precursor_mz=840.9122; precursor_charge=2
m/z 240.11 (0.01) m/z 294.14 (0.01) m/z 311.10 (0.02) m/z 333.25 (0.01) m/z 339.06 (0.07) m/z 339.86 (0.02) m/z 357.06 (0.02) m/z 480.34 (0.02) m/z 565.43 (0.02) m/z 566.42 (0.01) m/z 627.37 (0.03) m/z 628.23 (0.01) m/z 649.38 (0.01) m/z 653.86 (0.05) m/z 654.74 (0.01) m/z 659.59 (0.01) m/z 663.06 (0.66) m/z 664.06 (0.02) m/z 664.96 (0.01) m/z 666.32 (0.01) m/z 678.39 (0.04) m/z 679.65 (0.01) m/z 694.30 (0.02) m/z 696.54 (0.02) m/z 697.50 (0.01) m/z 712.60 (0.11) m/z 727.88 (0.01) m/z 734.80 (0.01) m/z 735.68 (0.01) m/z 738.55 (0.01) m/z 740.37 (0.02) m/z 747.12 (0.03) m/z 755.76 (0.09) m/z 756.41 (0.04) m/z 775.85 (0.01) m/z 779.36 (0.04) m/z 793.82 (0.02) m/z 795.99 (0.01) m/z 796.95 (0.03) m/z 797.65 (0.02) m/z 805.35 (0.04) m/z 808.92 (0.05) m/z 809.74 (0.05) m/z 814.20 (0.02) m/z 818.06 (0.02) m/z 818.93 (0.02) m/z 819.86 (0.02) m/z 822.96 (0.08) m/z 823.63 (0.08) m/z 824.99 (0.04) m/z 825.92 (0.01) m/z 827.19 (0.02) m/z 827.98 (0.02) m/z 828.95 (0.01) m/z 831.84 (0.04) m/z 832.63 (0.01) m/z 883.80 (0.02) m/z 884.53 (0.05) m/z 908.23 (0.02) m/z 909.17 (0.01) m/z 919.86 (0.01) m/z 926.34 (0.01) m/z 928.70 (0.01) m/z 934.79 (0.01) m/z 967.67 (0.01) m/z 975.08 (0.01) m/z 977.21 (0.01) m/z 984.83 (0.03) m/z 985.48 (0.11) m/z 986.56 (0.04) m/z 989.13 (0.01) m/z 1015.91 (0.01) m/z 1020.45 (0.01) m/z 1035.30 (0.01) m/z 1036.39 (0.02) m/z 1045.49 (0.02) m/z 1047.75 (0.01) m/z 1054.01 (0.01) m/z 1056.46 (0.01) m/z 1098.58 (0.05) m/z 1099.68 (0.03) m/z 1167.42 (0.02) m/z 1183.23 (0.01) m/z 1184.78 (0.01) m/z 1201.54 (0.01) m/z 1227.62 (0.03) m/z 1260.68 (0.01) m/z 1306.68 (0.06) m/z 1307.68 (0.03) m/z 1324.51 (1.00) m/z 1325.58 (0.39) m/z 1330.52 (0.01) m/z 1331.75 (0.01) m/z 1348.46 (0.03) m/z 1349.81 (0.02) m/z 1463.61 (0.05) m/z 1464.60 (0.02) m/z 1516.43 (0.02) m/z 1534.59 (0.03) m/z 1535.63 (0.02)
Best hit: GLSVPELTQ(+0.98)QM(+15.99)FDAK, tentative; or GLSVPELTQQ(+0.98)M(+15.99)FDAK, tentative
The fragments leave the site open.
Observed mass: 1679.810 Da
Fragment assignments for the leading candidate: y4 480.34, y5 627.37, y7 884.53, y8 985.48, y9 1098.58, y10 1227.62, y11 1324.51, y11^2 663.06, y12^2 712.60, b7 696.54, b13 1463.61, b14 1534.59, y11-H2O 1306.68, b7-H2O 678.39, b8-H2O 779.36, y13^2 or y6 755.76, y5+i 628.23, y8+i 986.56, y9+i 1099.68, y11+i 1325.58, b13+i 1464.60, b14+i 1535.63

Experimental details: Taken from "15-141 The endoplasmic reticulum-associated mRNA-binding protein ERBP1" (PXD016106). Taxon: Trypanosoma brucei. Sample conditions: material: bloodstream-form cells, affinity-purified protein complexes; extract: tandem affinity purification eluate. The peptides result from digestion with trypsin. Spectra were recorded on LTQ Orbitrap using CID fragmentation. Fragment m/z values are accurate only to about 0.5.